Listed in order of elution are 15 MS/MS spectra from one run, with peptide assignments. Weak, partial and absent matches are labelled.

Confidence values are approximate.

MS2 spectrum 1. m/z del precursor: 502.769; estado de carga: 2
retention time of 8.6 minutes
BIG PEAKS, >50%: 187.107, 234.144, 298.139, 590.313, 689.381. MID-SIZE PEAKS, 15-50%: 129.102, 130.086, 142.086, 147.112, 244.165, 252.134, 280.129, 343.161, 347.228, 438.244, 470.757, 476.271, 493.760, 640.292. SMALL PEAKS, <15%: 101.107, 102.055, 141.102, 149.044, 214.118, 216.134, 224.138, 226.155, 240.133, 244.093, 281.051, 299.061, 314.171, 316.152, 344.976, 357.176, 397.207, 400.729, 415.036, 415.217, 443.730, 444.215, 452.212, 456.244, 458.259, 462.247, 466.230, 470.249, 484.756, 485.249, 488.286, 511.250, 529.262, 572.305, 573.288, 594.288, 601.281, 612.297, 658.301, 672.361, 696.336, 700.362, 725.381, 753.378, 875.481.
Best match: EK(cm)VNELSK (likely)
Fragment annotation: {"689.381": "y6+", "298.139": "b2-H2O+", "234.144": "y2+", "590.313": "y5+", "129.102": "y1-H2O+", "493.760": "precursor-H2O++", "147.112": "y1+", "640.292": "b5-H2O+", "347.228": "y3+", "130.086": "y1-NH3+", "438.244": "y7++", "343.161": "int. VNE", "476.271": "y4+", "216.134": "y2-H2O+", "102.055": "a1+", "397.207": "b3-H2O+", "244.093": "int. NE", "511.250": "b4-H2O+", "357.176": "int. NEL", "415.217": "b3+", "658.301": "b5+", "456.244": "int. VNEL", "214.118": "int. VN", "458.259": "y4-H2O+", "573.288": "y5-NH3+", "753.378": "b6-H2O+", "316.152": "b2+", "529.262": "b4+", "875.481": "y7+", "672.361": "y6-NH3+", "101.107": "immonium K", "572.305": "y5-H2O+"}

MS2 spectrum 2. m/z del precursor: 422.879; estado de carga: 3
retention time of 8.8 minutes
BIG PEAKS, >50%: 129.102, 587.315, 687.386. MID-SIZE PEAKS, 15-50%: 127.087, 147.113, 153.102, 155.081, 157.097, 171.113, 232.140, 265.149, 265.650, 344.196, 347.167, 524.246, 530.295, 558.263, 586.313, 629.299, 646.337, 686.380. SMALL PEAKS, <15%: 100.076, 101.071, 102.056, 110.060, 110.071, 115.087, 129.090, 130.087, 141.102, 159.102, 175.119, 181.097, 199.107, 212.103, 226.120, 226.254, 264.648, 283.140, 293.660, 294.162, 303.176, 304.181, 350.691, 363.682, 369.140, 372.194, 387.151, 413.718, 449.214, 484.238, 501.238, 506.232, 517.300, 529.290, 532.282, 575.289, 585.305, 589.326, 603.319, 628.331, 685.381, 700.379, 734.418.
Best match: GPAGPSGPAGK(carb)DGR (very likely)
Formula: C51H83N19O19 | From protein: Collagen alpha-2(I) chain (COL1A2, P08123) | Protein positions: 1054-1067 | Organism: Homo sapiens
Fragment annotation: {"127.087": "a2+", "232.140": "y2+", "524.246": "b7+", "155.081": "b2+", "347.167": "y3+", "558.263": "y5-NH3+", "629.299": "y6-NH3+", "506.232": "b7-H2O+", "226.120": "b3+", "575.289": "y5+", "175.119": "y1+", "363.682": "y7-NH3++", "501.238": "y4-NH3+", "484.238": "y10-NH3++", "372.194": "y7++", "283.140": "b4+", "449.214": "b6-H2O+"}

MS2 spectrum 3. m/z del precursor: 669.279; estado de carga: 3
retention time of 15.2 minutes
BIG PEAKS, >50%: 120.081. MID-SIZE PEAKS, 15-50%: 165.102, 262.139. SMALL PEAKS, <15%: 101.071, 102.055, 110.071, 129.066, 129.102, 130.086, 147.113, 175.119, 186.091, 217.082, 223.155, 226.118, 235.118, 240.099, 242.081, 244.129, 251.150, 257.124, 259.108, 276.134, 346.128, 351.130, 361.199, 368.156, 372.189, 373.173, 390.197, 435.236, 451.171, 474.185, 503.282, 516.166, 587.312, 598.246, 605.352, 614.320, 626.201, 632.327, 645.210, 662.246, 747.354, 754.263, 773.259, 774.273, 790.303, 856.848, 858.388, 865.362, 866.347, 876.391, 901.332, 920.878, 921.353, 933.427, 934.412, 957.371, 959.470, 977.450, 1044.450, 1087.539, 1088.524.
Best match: FQSEEQQQTEDELQDK, carrying an aluminium ion in place of three protons (+23.958 Da) at an undetermined site (very likely)
From protein: Beta-casein (CSN2, P02666) | Protein positions: 48-63 | Organism: Bos taurus
Fragment annotation: {"120.081": "immonium F", "262.139": "y2+", "101.071": "immonium Q", "276.134": "b2+", "129.102": "y1-H2O+", "147.113": "y1+", "259.108": "b2-NH3+", "503.282": "y4+", "390.197": "y3+", "747.354": "y6+", "373.173": "y3-NH3+", "130.086": "y1-NH3+", "372.189": "y3-H2O+", "516.166": "b4+", "614.320": "y5-H2O+", "632.327": "y5+", "102.055": "immonium E", "773.259": "b6+", "645.210": "b5+", "921.353": "y15-NH3++", "876.391": "y7+", "257.124": "int. QQ", "920.878": "y15-H2O++", "244.129": "y2-H2O+", "856.848": "y14-H2O++", "858.388": "y7-H2O+", "474.185": "int. QTED", "901.332": "b7+", "977.450": "y8+"}

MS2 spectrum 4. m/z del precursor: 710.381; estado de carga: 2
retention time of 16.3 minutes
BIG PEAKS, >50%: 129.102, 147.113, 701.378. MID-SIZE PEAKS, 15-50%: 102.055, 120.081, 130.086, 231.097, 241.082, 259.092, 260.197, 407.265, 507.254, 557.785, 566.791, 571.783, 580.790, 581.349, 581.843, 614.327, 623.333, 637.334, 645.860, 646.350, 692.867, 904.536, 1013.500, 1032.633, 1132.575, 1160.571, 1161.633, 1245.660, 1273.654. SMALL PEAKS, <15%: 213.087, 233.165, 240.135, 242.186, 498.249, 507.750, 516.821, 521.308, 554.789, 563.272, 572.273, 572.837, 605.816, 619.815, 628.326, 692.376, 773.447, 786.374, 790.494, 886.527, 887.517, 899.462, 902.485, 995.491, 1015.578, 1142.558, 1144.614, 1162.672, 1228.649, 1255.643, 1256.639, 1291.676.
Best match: unknown

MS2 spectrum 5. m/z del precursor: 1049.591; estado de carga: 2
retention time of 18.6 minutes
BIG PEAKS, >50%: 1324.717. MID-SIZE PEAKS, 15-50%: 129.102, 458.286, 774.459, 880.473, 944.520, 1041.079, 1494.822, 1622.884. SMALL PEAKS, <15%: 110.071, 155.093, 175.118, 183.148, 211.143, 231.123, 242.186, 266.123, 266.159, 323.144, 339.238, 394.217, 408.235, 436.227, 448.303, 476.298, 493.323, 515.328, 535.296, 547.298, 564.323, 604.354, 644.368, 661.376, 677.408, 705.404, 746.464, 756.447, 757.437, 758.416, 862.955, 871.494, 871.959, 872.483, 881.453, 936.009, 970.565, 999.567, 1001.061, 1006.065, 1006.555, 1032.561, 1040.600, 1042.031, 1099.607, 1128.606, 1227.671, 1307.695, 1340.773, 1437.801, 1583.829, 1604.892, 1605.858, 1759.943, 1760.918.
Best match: PIKHQGLPQEVLNENLLR (near certain)
Formula: C93H156N28O27 | From protein: Alpha-S1-casein (CSN1S1, P02662) | Protein positions: 20-37 | Organism: Bos taurus | Peptide ends: one end was not made by the enzyme
Fragment annotation: {"1324.717": "y11+", "1494.822": "y13+", "774.459": "b7+", "880.473": "y15++", "944.520": "y16++", "458.286": "b4-H2O+", "1622.884": "y14+", "1041.079": "precursor-NH3++", "604.354": "b5+", "436.227": "int. HQGL", "1759.943": "y15+", "266.123": "int. HQ", "339.238": "b3+", "871.494": "y7+", "175.118": "y1+", "1605.858": "y14-NH3+", "183.148": "a2+", "1437.801": "y12+", "970.565": "y8+", "211.143": "b2+", "746.464": "a7+", "515.328": "y4+", "758.416": "y6+", "110.071": "immonium H", "1227.671": "b11+", "661.376": "b6+", "1099.607": "y9+", "476.298": "b4+", "871.959": "y15-NH3++", "756.447": "b7-H2O+", "757.437": "b7-NH3+", "1307.695": "y11-NH3+", "1001.061": "y17++", "936.009": "y16-NH3++", "1128.606": "b10+", "644.368": "y5+", "266.159": "int. KH", "1340.773": "b12+", "242.186": "int. IK", "323.144": "int. HQG", "448.303": "a4+", "999.567": "b9+", "394.217": "int. KHQ"}

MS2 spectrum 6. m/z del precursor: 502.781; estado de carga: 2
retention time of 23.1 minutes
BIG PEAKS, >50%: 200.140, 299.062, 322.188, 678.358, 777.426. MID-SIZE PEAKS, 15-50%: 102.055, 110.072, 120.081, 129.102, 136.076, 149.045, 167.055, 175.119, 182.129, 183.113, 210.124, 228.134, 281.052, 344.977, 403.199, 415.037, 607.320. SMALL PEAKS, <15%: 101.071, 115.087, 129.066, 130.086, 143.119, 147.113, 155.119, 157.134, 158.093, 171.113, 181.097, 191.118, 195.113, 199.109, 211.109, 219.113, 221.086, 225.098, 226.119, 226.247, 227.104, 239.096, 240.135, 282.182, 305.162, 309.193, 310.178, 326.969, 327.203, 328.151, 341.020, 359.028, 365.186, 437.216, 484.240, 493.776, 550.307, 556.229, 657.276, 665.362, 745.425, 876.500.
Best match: QVVAGLN(deam)FR (near certain)
Formula: C45H73N13O13 | From protein: Kininogen-1 (KNG1, P01042) | Protein positions: 188-196 | Organism: Homo sapiens
Fragment annotation: {"322.188": "y2+", "777.426": "y7+", "678.358": "y6+", "200.140": "a2+", "607.320": "y5+", "120.081": "immonium F", "210.124": "b2-H2O+", "228.134": "b2+", "175.119": "y1+", "310.178": "b3-NH3+", "493.776": "precursor-H2O++", "171.113": "int. VA", "309.193": "b3-H2O+", "101.071": "a1+", "143.119": "int. VA-CO", "665.362": "b7-H2O+", "211.109": "b2-NH3+", "437.216": "y3+", "876.500": "y8+", "129.066": "int. AG", "158.093": "y1-NH3+", "327.203": "b3+", "305.162": "y2-NH3+"}

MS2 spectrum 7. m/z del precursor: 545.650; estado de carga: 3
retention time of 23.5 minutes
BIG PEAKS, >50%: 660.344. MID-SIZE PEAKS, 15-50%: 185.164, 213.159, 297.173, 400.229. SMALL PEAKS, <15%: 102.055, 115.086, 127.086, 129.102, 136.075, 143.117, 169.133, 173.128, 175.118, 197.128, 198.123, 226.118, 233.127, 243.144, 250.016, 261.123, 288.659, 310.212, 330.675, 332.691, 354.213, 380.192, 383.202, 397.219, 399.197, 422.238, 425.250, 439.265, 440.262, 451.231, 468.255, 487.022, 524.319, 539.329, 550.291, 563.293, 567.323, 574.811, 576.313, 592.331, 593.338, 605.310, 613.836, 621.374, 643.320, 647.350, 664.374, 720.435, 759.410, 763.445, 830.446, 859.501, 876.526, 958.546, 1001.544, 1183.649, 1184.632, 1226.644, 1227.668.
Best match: VLPVPQK(carb)AVPYPQR (very likely)
Formula: C76H123N21O19 | From protein: Beta-casein (CSN2, P02666) | Protein positions: 185-198 | Organism: Bos taurus
Fragment annotation: {"660.344": "y5+", "185.164": "a2+", "213.159": "b2+", "400.229": "y3+", "226.118": "int. PQ", "664.374": "int. PVPQK(carb)A", "169.133": "int. PV-CO", "830.446": "y7+", "243.144": "int. K(carb)A", "593.338": "int. PVPQK(carb)", "383.202": "y3-NH3+", "759.410": "y6+", "330.675": "y5++", "233.127": "int. PY-CO", "468.255": "int. PQK(carb)A", "175.118": "y1+", "439.265": "int. K(carb)AVP", "397.219": "int. PQK(carb)", "197.128": "int. PV", "613.836": "y10++", "567.323": "int. PQK(carb)AV", "563.293": "y4+", "136.075": "immonium Y", "1226.644": "y10+", "643.320": "y5-NH3+", "261.123": "int. PY", "198.123": "int. PQ-CO", "1001.544": "y8+", "876.526": "b8+", "422.238": "int. PVPQ", "310.212": "b3+", "859.501": "b8-NH3+"}

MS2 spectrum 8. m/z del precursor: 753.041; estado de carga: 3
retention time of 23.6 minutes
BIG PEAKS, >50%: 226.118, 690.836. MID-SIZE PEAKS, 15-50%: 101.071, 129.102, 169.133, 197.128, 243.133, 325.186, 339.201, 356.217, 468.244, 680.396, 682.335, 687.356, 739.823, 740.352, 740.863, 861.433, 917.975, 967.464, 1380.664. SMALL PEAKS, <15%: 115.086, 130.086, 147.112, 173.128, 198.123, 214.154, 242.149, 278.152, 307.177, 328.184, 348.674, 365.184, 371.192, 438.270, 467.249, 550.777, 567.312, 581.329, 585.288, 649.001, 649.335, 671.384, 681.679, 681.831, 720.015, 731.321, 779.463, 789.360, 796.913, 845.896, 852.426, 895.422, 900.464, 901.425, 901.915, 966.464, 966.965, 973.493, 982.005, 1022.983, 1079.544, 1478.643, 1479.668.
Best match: VPQLEIVPNS(ph)AEERLHSMK (near certain)
Formula: C94H158N27O33PS | From protein: Alpha-S1-casein (CSN1S1, P02662) | Protein positions: 121-139 | Organism: Bos taurus
Fragment annotation: {"690.836": "y12-H3PO4++", "226.118": "int. PQ", "1380.664": "y12-H3PO4+", "739.823": "y12++", "917.975": "y16-H3PO4++", "197.128": "b2+", "101.071": "immonium Q", "169.133": "a2+", "468.244": "int. PQLE", "339.201": "int. PQL", "243.133": "int. LE", "861.433": "y15-H3PO4++", "967.464": "y16++ iso1", "680.396": "b6+", "356.217": "int. LEI", "325.186": "b3+", "129.102": "y1-H2O+", "198.123": "int. PQ-CO", "147.112": "y1+", "720.015": "y18+++", "365.184": "y3+", "966.965": "y16++", "581.329": "int. PQLEI", "567.312": "b5+", "789.360": "y13++", "796.913": "y14-H3PO4++", "901.915": "y15-NH3++", "438.270": "b4+", "214.154": "int. QL-CO", "371.192": "int. QLE", "278.152": "y2+", "585.288": "y10-H3PO4++", "982.005": "y17-H3PO4++", "550.777": "y9++", "130.086": "y1-NH3+", "242.149": "int. QL", "900.464": "y7+", "1478.643": "y12+", "779.463": "b7+", "307.177": "b3-H2O+", "845.896": "y14++"}

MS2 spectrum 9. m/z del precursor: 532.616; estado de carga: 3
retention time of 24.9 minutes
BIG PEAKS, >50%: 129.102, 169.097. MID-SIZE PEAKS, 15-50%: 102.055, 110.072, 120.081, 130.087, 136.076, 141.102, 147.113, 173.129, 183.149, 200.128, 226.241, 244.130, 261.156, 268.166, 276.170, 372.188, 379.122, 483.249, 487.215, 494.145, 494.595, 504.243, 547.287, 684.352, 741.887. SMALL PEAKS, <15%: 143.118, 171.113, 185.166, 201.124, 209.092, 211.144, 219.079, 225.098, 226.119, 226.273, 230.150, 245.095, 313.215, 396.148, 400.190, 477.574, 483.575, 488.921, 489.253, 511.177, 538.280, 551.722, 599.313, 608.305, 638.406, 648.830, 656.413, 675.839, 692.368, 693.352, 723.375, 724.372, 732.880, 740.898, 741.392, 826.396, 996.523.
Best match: IPAVFKIDALNENK with an aluminium ion in place of three protons (+23.958 Da) (unlocalised) (toss-up)
Fragment annotation: {"129.102": "y1-H2O+", "147.113": "y1+", "268.166": "int. PAV", "120.081": "immonium F", "261.156": "y2+", "244.130": "y2-NH3+", "130.087": "y1-NH3+", "183.149": "a2+", "684.352": "y12-H2O++", "741.887": "y13++", "511.177": "y4-NH3+", "211.144": "b2+", "693.352": "y12++", "656.413": "b6+", "732.880": "y13-H2O++", "396.148": "y3-H2O+", "648.830": "y11-H2O++", "608.305": "y10++", "638.406": "b6-H2O+"}

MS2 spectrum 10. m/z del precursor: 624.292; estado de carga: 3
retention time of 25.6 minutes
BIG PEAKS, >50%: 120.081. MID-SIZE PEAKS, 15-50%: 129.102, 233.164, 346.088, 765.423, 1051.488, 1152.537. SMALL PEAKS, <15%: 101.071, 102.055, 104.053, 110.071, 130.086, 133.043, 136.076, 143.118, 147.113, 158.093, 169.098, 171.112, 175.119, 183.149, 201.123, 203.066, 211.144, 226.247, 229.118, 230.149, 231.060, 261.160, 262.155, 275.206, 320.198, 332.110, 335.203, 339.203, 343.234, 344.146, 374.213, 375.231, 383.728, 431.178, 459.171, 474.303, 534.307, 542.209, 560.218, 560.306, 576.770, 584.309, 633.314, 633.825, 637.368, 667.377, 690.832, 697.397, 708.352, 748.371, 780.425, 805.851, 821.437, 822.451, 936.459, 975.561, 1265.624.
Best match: no confident match

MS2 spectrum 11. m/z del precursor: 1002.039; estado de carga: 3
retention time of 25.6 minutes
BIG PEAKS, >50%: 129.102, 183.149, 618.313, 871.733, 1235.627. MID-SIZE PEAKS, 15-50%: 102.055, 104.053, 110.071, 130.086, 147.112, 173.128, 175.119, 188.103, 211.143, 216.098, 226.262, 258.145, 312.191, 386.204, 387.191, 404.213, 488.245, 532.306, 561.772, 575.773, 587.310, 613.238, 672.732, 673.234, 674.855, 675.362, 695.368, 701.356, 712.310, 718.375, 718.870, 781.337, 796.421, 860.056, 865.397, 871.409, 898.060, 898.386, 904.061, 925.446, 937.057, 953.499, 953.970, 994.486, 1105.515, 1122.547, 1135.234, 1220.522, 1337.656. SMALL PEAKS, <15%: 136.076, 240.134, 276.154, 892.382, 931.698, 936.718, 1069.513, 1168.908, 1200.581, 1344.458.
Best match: NTMEHVS(ph)S(ph)S(ph)EESIIS(ph)QETYKQEK (likely) / NTMEHVS(ph)S(ph)SEES(ph)IIS(ph)QETYKQEK (long shot) / NTMEHVS(ph)SS(ph)EES(ph)IIS(ph)QETYKQEK (long shot) / NTMEHVSS(ph)S(ph)EES(ph)IIS(ph)QETYKQEK (long shot)
From protein: Alpha-S2-casein (CSN1S2, P02663) | Protein positions: 17-39 | Organism: Bos taurus
Fragment annotation (best match): {"129.102": "y1-H2O+", "618.313": "y10-H3PO4++", "1235.627": "y10-H3PO4+", "712.310": "b6+", "147.112": "y1+", "561.772": "y9-H3PO4++", "216.098": "b2+", "796.421": "y6+", "718.870": "y12-H3PO4++ iso1", "1122.547": "y9-H3PO4+", "675.362": "y11-H3PO4++ iso1", "925.446": "y7+", "188.103": "a2+", "718.375": "y12-H3PO4++", "532.306": "y4+", "404.213": "y3+", "674.855": "y11-H3PO4++", "258.145": "y2-H2O+", "695.368": "y5+", "613.238": "b5+", "130.086": "y1-NH3+", "104.053": "immonium M", "1220.522": "y9+", "387.191": "y3-NH3+", "781.337": "b7-H3PO4+", "110.071": "immonium H", "386.204": "y3-H2O+", "102.055": "immonium E", "136.076": "immonium Y", "276.154": "y2+"}

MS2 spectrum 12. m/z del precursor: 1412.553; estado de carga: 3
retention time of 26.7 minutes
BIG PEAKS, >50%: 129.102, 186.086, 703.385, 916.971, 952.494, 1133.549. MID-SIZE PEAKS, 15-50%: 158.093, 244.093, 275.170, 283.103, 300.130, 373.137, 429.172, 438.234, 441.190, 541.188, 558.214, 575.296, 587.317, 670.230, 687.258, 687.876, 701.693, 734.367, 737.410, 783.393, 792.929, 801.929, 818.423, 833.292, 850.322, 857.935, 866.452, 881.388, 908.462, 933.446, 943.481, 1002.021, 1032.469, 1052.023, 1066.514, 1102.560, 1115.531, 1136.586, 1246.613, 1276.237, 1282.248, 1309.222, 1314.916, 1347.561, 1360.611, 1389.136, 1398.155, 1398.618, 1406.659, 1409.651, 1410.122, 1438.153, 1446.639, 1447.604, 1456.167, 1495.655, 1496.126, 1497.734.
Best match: NANEEEYS(ph)IGS(ph)S(ph)SEES(ph)AEVATEEVKITVDDKHYQK (long shot) / NANEEEYS(ph)IGS(ph)SS(ph)EES(ph)AEVATEEVKITVDDKHYQK (long shot) / NANEEEYS(ph)IGSS(ph)S(ph)EES(ph)AEVATEEVKITVDDKHYQK (long shot) / NANEEEYSIGS(ph)S(ph)S(ph)EES(ph)AEVATEEVKITVDDKHYQK (long shot)
From protein: Alpha-S2-casein (CSN1S2, P02663) | Protein positions: 61-95 | Organism: Bos taurus
Fragment annotation (best match): {"952.494": "y16++", "1133.549": "y9+", "186.086": "b2+", "916.971": "y15++", "703.385": "y5+", "129.102": "y1-H2O+", "818.423": "y6+", "933.446": "y7+", "687.876": "y11++", "1002.021": "y17++", "429.172": "b4+", "438.234": "y3+", "575.296": "y4+", "687.258": "b6+", "244.093": "int. NE", "801.929": "y13++", "158.093": "a2+", "943.481": "y16-H2O++", "866.452": "y14++", "558.214": "b5+", "670.230": "b6-NH3+", "275.170": "y2+", "1136.586": "y20-H3PO4++", "737.410": "y12++", "541.188": "b5-NH3+", "850.322": "b7+", "283.103": "b3-NH3+", "792.929": "y13-H2O++", "833.292": "b7-NH3+", "300.130": "b3+", "1115.531": "y9-H2O+", "373.137": "int. NEE", "908.462": "y15-NH3++", "857.935": "y14-NH3++"}

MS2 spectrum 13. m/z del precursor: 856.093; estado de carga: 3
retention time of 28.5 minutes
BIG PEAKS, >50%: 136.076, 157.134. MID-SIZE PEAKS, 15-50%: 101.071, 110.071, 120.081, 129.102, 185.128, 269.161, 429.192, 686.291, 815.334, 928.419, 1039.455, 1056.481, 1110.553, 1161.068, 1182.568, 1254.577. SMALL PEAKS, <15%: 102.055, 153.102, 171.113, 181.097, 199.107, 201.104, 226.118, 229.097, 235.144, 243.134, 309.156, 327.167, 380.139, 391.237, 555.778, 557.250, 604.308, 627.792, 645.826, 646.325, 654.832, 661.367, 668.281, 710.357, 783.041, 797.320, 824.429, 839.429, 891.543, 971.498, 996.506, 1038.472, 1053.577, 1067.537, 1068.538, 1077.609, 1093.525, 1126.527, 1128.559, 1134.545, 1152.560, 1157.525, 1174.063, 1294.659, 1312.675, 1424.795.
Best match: ALP(ox)M(ox)HIRLSFNPTQLEEQC(cam)HI (toss-up) / ALPM(ox)H(ox)IRLSFNPTQLEEQC(cam)HI (long shot) / ALP(ox)MH(ox)IRLSFNPTQLEEQC(cam)HI (long shot)
Fragment annotation (best match): {"157.134": "a2+", "928.419": "y7+", "815.334": "y6+", "120.081": "immonium F", "269.161": "y2+", "110.071": "immonium H", "1182.568": "y19-H2O++", "1039.455": "y8-NH3+", "185.128": "b2+", "686.291": "y5+", "1056.481": "y8+", "101.071": "immonium Q", "1254.577": "y10+", "429.192": "y3+", "171.113": "int. PT-CO", "627.792": "y10++", "199.107": "int. PT", "797.320": "y6-H2O+", "102.055": "immonium E", "327.167": "int. PTQ", "1038.472": "y8-H2O+", "1157.525": "y9+", "1312.675": "b11+", "309.156": "int. PTQ-H2O", "557.250": "y4+", "996.506": "b17-H2O++", "668.281": "y5-H2O+", "1126.527": "y18-NH3++", "243.134": "int. LE", "181.097": "int. PT-H2O"}

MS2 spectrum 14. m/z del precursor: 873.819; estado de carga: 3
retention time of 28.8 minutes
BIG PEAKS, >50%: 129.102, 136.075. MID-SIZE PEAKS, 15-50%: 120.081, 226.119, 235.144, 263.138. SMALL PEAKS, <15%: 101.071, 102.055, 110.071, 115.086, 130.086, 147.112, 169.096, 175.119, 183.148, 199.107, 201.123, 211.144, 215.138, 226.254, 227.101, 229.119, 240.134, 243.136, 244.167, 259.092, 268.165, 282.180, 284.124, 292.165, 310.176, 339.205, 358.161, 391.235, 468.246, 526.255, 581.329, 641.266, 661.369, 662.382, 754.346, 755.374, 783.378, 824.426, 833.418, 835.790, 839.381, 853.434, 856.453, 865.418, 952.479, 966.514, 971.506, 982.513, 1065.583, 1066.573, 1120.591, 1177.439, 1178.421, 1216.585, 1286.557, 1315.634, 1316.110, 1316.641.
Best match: IPAVFKIDALNENKVLVLDTDYK with an M+1 precursor (toss-up) / IPAVFKIDALN(deam)ENKVLVLDTDYK (long shot) / IPAVFKIDALNEN(deam)KVLVLDTDYK (long shot)
From protein: Beta-lactoglobulin (LGB, P02754) | Protein positions: 94-116 | Organism: Bos taurus
Fragment annotation (best match): {"136.075": "immonium Y", "129.102": "y1-H2O+", "120.081": "immonium F", "102.055": "immonium E", "966.514": "y8+", "310.176": "y2+", "147.112": "y1+", "1065.583": "y9+", "853.434": "y7+", "268.165": "int. PAV", "282.180": "b3+", "183.148": "a2+", "292.165": "y2-H2O+", "641.266": "y5+", "835.790": "y22+++", "211.144": "b2+", "130.086": "y1-NH3+", "526.255": "y4+"}

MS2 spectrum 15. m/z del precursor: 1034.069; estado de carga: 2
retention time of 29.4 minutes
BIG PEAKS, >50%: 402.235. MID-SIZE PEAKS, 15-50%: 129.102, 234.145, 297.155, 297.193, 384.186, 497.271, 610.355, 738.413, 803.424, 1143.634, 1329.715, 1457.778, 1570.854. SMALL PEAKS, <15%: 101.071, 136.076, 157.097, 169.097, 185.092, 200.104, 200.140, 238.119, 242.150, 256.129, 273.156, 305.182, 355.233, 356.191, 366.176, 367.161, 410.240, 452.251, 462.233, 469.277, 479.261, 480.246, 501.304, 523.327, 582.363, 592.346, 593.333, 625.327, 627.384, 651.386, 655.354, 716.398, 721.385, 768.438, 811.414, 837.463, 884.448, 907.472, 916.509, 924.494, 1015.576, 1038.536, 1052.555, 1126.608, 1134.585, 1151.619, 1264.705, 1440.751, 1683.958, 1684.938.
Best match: SPAQILQWQVLSNTVPAKS (near certain)
Formula: C93H151N25O28 | From protein: Kappa-casein (CSN3, P02668) | Protein positions: 90-108 | Organism: Bos taurus | Peptide ends: one end was not made by the enzyme
Fragment annotation: {"402.235": "y4+", "384.186": "b4+", "497.271": "b5+", "297.193": "int. PAK", "1329.715": "y12+", "234.145": "y2+", "1570.854": "y14+", "297.155": "int. PAQ", "1457.778": "y13+", "803.424": "y8+", "610.355": "b6+", "1143.634": "y11+", "738.413": "b7+", "916.509": "y9+", "1151.619": "b10+", "256.129": "b3+", "469.277": "a5+", "924.494": "b8+", "185.092": "b2+", "1052.555": "b9+", "1015.576": "y10+", "169.097": "int. PA", "157.097": "a2+", "410.240": "int. PAQI", "480.246": "b5-NH3+", "101.071": "immonium Q", "1440.751": "y13-NH3+", "200.140": "int. AK", "242.150": "int. QI", "501.304": "y5+", "238.119": "b3-H2O+", "1264.705": "b11+", "716.398": "y7+", "582.363": "a6+", "479.261": "b5-H2O+", "651.386": "int. PAQILQ", "305.182": "y3+", "592.346": "b6-H2O+", "367.161": "b4-NH3+", "200.104": "int. AQ", "1134.585": "b10-NH3+", "356.191": "a4+", "1126.608": "y11-NH3+", "721.385": "b7-NH3+", "366.176": "b4-H2O+", "523.327": "int. PAQIL", "907.472": "b8-NH3+", "355.233": "int. QIL", "593.333": "b6-NH3+"}

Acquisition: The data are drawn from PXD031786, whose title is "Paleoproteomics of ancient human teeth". Sample: Homo sapiens. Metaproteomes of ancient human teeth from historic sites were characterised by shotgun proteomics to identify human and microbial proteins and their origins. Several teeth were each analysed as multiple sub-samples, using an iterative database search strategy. Proteins briefly migrated on SDS-PAGE, excised as a single band, cysteines alkylated, trypsin digested; label-free shotgun LC-MS/MS on an Orbitrap Exploris 480. Proteins were digested with trypsin. Analysis was carried out on Orbitrap Exploris 480.